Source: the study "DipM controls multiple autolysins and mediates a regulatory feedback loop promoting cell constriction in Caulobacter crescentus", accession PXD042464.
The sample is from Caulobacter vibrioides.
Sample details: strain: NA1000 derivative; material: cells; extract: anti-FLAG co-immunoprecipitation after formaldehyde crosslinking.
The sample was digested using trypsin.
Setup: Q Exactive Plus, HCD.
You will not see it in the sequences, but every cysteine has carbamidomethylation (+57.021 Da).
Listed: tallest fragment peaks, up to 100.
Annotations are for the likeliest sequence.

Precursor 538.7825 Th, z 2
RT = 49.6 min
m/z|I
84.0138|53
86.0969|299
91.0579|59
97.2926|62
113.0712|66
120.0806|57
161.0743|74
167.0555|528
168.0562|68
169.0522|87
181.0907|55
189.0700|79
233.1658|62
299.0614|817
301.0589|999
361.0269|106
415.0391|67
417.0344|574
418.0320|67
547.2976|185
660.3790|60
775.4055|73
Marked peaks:
y5	547.2976
y6	660.3790
y7	775.4055
b2	189.0700
a2	161.0743
Imm-L/I	86.0969
Imm-F	120.0806
Sequence: GMIDLPAGFR
Estimated confidence: 0.90
Molecular formula: C48H77N13O13S | Calculated monoisotopic mass: 1075.5485 Da | Explained intensity: 18% | Bond coverage: 4 of 9 | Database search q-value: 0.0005 | Species: Caulobacter vibrioides | Neutral mass: 1075.550 Da | Residues the ladder does not order: G1-M2, P6-R10